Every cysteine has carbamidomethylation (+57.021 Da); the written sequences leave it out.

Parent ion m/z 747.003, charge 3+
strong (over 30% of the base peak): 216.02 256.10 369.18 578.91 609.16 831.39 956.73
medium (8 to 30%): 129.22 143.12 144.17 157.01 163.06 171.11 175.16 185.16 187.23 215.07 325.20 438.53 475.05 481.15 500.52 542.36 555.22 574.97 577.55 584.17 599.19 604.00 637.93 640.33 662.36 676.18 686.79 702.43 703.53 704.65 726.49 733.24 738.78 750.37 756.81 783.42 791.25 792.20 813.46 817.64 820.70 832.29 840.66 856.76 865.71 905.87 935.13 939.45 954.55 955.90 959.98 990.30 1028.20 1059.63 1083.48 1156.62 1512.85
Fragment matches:
1059.63,y(10)+
1156.62,y(11)+ +P
578.91,y(11)++
865.71,y(17)++
256.10,b(3)++ +(carb)-FYR
783.42,b(6)+ +GDT
954.55,b(8)+ +GN
1083.48,b(9)+ +E
542.36,b(9)++
817.64,b(14)++
187.23,y(2)-NH3+
702.43,y(7)-NH3+
163.06,a(1)+
703.53,y(7)-NH3+ iso1
Proposed sequence: (carb)-FYRGDTGNEPPENLSDEAGK (confidence 0.30)
Observed mass: 2237.987 Da

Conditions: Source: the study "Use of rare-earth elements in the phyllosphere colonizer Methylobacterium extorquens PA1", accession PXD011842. The sample derives from Methylorubrum extorquens PA1. Recorded for this sample: strain: PA1; material: bacterial cells. The digestion used trypsin. Mass spectrometer Orbitrap Fusion, fragmentation HCD. Fragments were measured at unit resolution, so match them within 0.5 m/z.